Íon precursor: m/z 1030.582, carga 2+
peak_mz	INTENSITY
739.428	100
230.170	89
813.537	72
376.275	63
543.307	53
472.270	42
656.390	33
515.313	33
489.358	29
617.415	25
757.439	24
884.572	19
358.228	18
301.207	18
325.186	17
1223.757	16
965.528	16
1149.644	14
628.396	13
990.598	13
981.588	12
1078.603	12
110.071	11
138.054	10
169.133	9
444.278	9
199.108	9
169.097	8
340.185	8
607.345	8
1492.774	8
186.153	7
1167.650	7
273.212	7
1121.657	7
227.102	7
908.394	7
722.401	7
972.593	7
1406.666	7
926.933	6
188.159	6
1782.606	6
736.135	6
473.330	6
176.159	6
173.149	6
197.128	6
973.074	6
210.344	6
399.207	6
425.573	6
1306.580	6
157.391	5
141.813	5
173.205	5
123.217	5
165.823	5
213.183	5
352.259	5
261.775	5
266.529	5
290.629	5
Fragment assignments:
int AP: 169.10
int PV-CO: 169.13
int PV: 197.13
int PE-CO: 199.11
int PE: 227.10
intact tag: 230.17
a(1): 273.21
b(1): 301.21
int PVQ: 325.19
int PEL: 340.19
b(2): 358.23
y(1): 376.28
a(3): 444.28
b(3): 472.27
y(2): 489.36
a(4): 515.31
b(4): 543.31
int PELAPV: 607.35
y(3): 617.42
a(5): 628.40
b(5): 656.39
b(6)-H3PO4: 739.43
y(5): 813.54
y(6): 884.57
b(8)-H3PO4: 965.53
precursor-H3PO4 2+: 981.59
b(9)-H3PO4: 1078.60
b(10)-H3PO4: 1149.64
y(9): 1223.76
Hits: {"[TMT6plex]-AGNALT[Phospho]PELAPVQIK[TMT6plex]": 0.99}
Chemical formula: C84[13C]8H157N20[15N]2O28P | Cleavages seen: 11 of 14 | Protein: TCF3 fusion partner (TFPT, P0C1Z6) | Organism: Homo sapiens | Order not shown by the fragments: P7-L9, P11-V12

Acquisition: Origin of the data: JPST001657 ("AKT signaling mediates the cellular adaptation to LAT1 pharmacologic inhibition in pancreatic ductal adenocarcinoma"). Sample origin: Homo sapiens. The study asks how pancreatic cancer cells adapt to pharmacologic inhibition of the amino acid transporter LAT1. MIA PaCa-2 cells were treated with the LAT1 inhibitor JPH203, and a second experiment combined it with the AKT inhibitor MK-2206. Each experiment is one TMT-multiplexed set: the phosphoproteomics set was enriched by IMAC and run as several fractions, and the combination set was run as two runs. Proteolytic enzyme: trypsin. These spectra were measured on Q Exactive.